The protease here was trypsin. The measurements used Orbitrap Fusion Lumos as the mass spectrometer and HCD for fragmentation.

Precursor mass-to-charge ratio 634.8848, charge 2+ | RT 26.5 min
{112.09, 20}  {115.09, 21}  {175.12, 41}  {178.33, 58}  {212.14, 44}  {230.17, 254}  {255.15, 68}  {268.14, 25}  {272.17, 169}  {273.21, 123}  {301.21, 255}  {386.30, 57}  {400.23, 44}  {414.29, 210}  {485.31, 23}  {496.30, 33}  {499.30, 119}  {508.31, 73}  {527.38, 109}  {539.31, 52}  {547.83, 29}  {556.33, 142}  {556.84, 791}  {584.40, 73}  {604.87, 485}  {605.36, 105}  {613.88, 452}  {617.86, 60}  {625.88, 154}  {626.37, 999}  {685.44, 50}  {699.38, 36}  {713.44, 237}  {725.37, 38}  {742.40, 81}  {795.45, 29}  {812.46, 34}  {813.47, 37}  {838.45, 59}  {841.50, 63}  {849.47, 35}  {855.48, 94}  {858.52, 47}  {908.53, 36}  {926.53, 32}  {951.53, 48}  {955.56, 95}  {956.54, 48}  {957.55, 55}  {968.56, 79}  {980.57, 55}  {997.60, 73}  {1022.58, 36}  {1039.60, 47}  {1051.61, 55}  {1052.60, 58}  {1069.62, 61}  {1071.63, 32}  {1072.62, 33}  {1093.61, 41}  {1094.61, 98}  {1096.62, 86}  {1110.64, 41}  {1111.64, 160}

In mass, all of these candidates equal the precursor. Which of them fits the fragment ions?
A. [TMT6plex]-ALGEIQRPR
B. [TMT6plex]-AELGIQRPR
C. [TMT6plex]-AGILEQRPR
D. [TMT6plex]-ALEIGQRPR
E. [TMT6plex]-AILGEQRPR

E = [TMT6plex]-AILGEQRPR. Count the b and y ions that match: 12 for A, 10 for B, 11 for C, 12 for D and 15 for E.

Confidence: 99%
Ions assigned: 626.37 is precursor-NH3²⁺ | 301.21 is b1 | 230.17 is tag ion | 713.44 is b5 | 414.29 is b2 | 272.17 is y2 | 625.88 is precursor-H2O²⁺ | 556.33 is y4 | 273.21 is a1 | 499.30 is b7²⁺ | 527.38 is b3 | 855.48 is y7 | 742.40 is y6 | 968.56 is y8 | 997.60 is b7 | 584.40 is b4 | 255.15 is y2-NH3 | 841.50 is b6 | 838.45 is y7-NH3 | 386.30 is a2 | 980.57 is b7-NH3 | 539.31 is y4-NH3 | 685.44 is a5 | 951.53 is y8-NH3 | 175.12 is y1 | 725.37 is y6-NH3 | 547.83 is b8²⁺ | 112.09 is Imm-R-NH3